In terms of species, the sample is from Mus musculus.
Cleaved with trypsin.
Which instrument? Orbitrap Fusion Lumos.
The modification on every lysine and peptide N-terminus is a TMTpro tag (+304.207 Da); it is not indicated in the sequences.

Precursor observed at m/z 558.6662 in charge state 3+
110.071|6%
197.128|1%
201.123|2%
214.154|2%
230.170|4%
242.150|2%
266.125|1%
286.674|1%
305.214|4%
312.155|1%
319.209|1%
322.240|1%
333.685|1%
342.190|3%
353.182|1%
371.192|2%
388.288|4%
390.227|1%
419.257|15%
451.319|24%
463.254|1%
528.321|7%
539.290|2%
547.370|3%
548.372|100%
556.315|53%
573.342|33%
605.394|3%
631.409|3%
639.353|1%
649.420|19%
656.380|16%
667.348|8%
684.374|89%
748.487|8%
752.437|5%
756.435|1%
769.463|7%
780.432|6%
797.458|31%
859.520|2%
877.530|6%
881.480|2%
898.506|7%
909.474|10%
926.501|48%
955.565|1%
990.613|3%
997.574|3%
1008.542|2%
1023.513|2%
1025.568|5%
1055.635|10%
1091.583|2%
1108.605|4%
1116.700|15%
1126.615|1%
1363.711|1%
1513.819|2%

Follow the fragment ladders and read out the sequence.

For the precursor at m/z 558.6662 in charge state 3+, the neutral mass is 1672.977 Da.

y ions read from the C-terminal end; the starting point is water plus a proton (19.018):
y1 451.319: +432.301 = K(+304.21)
y2 548.372: +97.053 = P
y3 649.420: +101.048 = T
y4 748.487: +99.067 = V
y5 877.530: +129.043 = E
y6 990.613: +113.083 = L/I
Taking the last y ion from MH+ leaves 683.37 = a gap that this step does not resolve

From the N-terminus, the b series, with one proton (1.007) as its origin:
b1 419.257: +418.250 = N with the terminal +304.21
b2 556.315: +137.058 = H
b3 684.374: +128.059 = Q
b4 797.458: +113.084 = L/I
b5 926.501: +129.043 = E
b6 1025.568: +99.067 = V
b7 1126.615: +101.047 = T
Difference between MH+ less water and the last b ion: 529.36 = maybe K(+304.21) + P; order not shown

This spectrum was matched to NHQLEVTPK, which has a computed mass of 1672.976 Da. Caveat: nothing in these steps tells L from I.

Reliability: 99%
Marked peaks:
- 548.372: y2
- 684.374: b3
- 556.315: b2
- 926.501: b5
- 797.458: b4
- 451.319: y1
- 649.420: y3
- 656.380: a3
- 419.257: b1
- 909.474: b5-NH3
- 667.348: b3-NH3
- 748.487: y4
- 898.506: a5
- 528.321: a2
- 769.463: a4
- 110.071: imm H
- 780.432: b4-NH3
- 877.530: y5
- 1025.568: b6
- 305.214: cleaved tag
- 1108.605: b7-H2O
- 631.409: y3-H2O
- 990.613: y6
- 997.574: a6
- 539.290: b2-NH3
- 1008.542: b6-NH3
- 242.150: QL internal
- 859.520: y5-H2O
- 371.192: QLE internal
- 214.154: QL-CO internal
- 201.123: VT internal
- 353.182: QLE-H2O internal
- 333.685: b3-H2O++
- 1126.615: b7
- 390.227: b4-H2O++
- 266.125: HQ internal